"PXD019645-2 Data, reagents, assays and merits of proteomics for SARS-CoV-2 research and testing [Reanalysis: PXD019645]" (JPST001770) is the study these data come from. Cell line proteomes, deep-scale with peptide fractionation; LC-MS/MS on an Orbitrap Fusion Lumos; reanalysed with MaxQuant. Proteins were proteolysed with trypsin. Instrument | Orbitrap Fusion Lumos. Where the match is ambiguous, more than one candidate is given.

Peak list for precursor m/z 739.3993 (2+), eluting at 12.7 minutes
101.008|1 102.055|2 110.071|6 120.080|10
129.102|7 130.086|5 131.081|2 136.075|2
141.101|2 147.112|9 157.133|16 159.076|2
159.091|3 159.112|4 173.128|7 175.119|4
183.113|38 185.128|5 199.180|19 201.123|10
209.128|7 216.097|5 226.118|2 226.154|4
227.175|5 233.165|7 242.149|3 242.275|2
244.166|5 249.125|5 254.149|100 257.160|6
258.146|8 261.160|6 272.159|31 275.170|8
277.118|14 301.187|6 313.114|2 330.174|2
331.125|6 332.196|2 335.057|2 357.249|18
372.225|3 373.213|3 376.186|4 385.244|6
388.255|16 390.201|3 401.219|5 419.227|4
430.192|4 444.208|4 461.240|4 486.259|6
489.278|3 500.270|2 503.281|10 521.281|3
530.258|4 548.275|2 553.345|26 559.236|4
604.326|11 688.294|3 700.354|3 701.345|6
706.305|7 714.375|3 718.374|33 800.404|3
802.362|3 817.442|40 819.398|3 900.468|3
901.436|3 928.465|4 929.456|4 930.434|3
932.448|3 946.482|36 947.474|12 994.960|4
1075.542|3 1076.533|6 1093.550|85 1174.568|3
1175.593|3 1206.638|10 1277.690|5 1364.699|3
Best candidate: LSAIFEVNTDLQK
P(correct): 99%
Runners-up: n/a
PTMs: none
Monoisotopic mass: 1476.7824 Da
Share of listed intensity explained: 78%
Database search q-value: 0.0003
Explained peaks: 147.112 y1, 275.170 y2, 388.255 y3, 503.281 y4, 604.326 y5, 718.374 y6, 817.442 y7, 946.482 y8, 1093.550 y9, 1206.638 y10, 1364.699 y12, 201.123 b2, 272.159 b3, 385.244 b4, 129.102 y1-18, 130.086 y1-17, 257.160 y2-18, 258.146 y2-17, 486.259 y4-17, 700.354 y6-18, 701.345 y6-17, 928.465 y8-18, 929.456 y8-17, 1075.542 y9-18, 1076.533 y9-17, 183.113 b2-18, 254.149 b3-18, 173.128 a2, 244.166 a3, 357.249 a4, 131.081 internal SA-28, 157.133 internal AI-28, 159.076 internal SA, 185.128 internal AI, 216.097 internal NT, 233.165 internal IF-28, 242.149 internal LQ, 249.125 internal FE-28, 261.160 internal IF, 277.118 internal FE, 313.114 internal NTD-18, 331.125 internal NTD, 332.196 internal AIF, 376.186 internal FEV, 390.201 internal IFE, 419.227 internal SAIF, 430.192 internal VNTD, 444.208 internal EVNT, 461.240 internal AIFE, 102.055 immonium E, 120.080 immonium F